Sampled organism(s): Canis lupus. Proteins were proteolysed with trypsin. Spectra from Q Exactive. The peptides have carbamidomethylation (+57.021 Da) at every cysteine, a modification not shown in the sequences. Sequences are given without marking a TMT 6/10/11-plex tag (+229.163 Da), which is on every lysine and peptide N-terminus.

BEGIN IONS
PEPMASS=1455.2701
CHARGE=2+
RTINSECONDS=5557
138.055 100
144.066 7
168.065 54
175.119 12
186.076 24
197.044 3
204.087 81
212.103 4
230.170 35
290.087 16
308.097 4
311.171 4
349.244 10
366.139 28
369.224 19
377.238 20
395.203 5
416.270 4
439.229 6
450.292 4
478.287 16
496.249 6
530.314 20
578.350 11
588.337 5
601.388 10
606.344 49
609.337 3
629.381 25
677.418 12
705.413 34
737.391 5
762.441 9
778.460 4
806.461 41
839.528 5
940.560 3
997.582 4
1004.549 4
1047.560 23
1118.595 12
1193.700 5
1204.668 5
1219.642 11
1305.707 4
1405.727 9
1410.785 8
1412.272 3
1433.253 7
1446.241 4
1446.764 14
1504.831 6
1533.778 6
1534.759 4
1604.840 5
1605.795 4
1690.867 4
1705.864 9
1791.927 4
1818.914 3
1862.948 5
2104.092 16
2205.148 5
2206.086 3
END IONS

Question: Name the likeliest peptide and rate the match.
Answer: FTQVTPTSLTAQWTAPNVQLTGYR - very high

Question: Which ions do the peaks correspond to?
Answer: 175.119 y1; 395.203 y3; 496.249 y4; 609.337 y5; 737.391 y6; 1047.560 y9; 1118.595 y10; 1219.642 y11; 1405.727 y12; 1533.778 y13; 1604.840 y14; 1705.864 y15; 1818.914 y16; 2104.092 y19; 2205.148 y20; 377.238 b1; 478.287 b2; 606.344 b3; 705.413 b4; 806.461 b5; 1004.549 b7; 1204.668 b9; 1305.707 b10; 1504.831 b12; 1690.867 b13; 1791.927 b14; 1862.948 b15; 588.337 b3-18; 349.244 a1; 450.292 a2; 578.350 a3; 677.418 a4; 778.460 a5; 1446.241 precursor-18^2+; 1446.764 precursor-17^2+; 212.103 internal PN; 311.171 internal PNV; 439.229 internal PNVQ; 230.170 cleaved tag